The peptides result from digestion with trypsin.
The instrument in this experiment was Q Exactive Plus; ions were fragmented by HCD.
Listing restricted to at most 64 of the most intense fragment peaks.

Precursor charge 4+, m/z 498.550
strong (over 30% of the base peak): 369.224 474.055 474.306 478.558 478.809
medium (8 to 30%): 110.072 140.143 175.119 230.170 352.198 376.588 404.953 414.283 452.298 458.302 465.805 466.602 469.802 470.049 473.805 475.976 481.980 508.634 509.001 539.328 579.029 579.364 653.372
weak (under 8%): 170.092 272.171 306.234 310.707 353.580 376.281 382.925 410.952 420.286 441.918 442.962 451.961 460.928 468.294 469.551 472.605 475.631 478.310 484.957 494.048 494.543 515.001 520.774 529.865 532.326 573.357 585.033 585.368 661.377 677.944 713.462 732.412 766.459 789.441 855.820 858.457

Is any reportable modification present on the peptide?
Yes, it bears a TMT 6/10/11-plex tag on the N-terminus, a TMT 6/10/11-plex tag on K1, a TMT 6/10/11-plex tag on K2 and phosphorylation on S4.

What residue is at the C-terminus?
Arginine, i.e. R.

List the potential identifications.
[TMT6plex]-K[TMT6plex]K[TMT6plex]NS[Phospho]LNAVPPR
Confidence: high

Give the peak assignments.
mz,ion
175.119,y1+
230.170,cleaved tag
272.171,y2+
352.198,y3-NH3+
353.580,b3+++
369.224,y3+
468.294,y4+
474.055,prec-H3PO4++++
474.306,prec-H3PO4++++ isotope
484.957,b6+++
494.048,prec-H2O++++
508.634,b7+++
529.865,b3++
539.328,y5+
653.372,y6+
677.944,b6-H3PO4++
713.462,b7-H3PO4++
766.459,y7+